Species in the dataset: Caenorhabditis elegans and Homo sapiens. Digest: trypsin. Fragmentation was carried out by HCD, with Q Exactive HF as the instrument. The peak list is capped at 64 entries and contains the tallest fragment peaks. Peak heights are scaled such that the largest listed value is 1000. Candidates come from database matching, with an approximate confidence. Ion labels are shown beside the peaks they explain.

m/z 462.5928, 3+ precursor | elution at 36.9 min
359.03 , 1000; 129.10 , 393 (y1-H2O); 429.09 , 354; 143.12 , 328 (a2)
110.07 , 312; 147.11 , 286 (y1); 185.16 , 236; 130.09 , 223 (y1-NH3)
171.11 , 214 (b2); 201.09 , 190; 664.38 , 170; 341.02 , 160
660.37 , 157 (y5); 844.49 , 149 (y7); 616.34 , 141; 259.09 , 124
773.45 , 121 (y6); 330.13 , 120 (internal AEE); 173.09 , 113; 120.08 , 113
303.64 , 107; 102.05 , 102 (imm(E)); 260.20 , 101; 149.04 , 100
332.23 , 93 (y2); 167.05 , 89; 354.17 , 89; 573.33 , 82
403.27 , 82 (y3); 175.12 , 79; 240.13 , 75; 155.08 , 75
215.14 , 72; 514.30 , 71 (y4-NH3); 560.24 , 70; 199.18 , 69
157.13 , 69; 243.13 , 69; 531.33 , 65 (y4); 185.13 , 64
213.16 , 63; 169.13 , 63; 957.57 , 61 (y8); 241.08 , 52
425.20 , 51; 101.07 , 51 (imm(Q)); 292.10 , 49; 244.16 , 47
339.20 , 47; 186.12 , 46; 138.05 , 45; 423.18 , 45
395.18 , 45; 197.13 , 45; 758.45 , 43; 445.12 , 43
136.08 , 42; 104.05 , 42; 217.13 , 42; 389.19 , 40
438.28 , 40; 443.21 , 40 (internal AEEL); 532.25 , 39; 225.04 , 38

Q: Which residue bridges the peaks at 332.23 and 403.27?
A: The difference is 71.04, which corresponds to alanine (A), residue mass 71.04.

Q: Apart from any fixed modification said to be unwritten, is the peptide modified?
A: Yes. Reportable: carbamidomethylation on K11.

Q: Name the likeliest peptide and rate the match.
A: VAEELALEQAK(cam)K - 0.90